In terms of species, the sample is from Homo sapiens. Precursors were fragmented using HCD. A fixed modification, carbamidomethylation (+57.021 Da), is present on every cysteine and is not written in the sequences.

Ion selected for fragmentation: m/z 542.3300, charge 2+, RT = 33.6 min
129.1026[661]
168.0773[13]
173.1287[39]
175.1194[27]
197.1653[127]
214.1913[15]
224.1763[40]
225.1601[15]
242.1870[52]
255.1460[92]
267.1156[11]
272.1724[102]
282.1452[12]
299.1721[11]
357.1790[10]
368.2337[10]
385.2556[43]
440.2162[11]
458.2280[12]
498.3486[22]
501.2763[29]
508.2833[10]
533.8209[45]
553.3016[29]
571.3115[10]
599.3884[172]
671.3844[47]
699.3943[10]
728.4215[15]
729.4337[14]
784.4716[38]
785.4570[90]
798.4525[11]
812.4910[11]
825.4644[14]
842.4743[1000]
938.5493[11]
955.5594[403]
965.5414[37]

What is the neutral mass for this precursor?
The calculation (m/z − 1.00728) × 2 returns 1082.645 Da.

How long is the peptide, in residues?
Number of residues: 10.

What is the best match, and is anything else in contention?
KIGGETLLPR
Confidence: 0.99

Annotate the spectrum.
y1 175.1194
a2 214.1913
b2-H2O 224.1763
b2-NH3 225.1601
b2 242.1870
y2-NH3 255.1460
y2 272.1724
int IGGE 357.1790
y3-NH3 368.2337
y3 385.2556
precursor-NH3^2 533.8209
y5 599.3884
y7 785.4570
b8 812.4910
y8 842.4743
y9 955.5594